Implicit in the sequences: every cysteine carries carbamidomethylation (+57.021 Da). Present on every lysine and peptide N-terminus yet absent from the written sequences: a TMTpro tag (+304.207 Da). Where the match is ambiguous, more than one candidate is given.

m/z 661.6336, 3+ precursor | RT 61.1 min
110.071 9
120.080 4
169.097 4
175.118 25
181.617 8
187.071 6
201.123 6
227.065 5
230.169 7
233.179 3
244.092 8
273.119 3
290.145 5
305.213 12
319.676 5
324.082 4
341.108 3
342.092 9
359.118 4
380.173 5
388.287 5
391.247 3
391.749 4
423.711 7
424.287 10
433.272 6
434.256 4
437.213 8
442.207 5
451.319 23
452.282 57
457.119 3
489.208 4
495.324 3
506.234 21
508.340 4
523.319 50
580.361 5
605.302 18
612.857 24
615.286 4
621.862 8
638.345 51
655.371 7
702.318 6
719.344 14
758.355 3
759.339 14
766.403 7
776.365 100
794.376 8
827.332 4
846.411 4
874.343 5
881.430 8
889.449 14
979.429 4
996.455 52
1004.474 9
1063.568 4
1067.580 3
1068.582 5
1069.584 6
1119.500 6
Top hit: FADQDDIGNVS(+79.97)FDR
How sure: 99%
Next best: none
Modifications: phosphorylation on S11; Elemental formula: C76[13C]7H125N20[15N]2O32P; Calculated monoisotopic mass: 1981.8743 Da; Precursor mass error: +2.3 ppm; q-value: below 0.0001; Source protein: Serine/threonine-protein phosphatase 6 regulatory subunit 3 (PPP6R3, Q5H9R7); Residues: 569-582; Precursor neutral mass: 1981.879 Da; Order not fixed by the main ion series: G8-S11
Fragment matches: 120.080 [F immonium], 175.118 [y1], 187.071 [internal AD], 244.092 [internal DQ], 273.119 [y2-NH3], 290.145 [y2], 305.213 [intact tag], 359.118 [internal DQD], 424.287 [a1], 437.213 [y3], 452.282 [b1], 495.324 [a2], 506.234 [y4-H3PO4], 523.319 [b2], 605.302 [y5-H3PO4], 638.345 [b3], 719.344 [y6-H3PO4], 766.403 [b4], 776.365 [y7-H3PO4], 874.343 [y7], 881.430 [b5], 889.449 [y8-H3PO4], 979.429 [b6-NH3], 996.455 [b6], 1004.474 [y9-H3PO4], 1119.500 [y10-H3PO4]

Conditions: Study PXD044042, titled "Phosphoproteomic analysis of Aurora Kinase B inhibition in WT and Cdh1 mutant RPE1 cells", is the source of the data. In terms of species, the sample is from Homo sapiens. Conditions of this sample: strain: RPE1; material: cells; tmt mix: wild type and Cdh1 mutant, barasertib and untreated. The digest was prepared with trypsin. Acquisition details: instrument Orbitrap Eclipse, fragmentation HCD.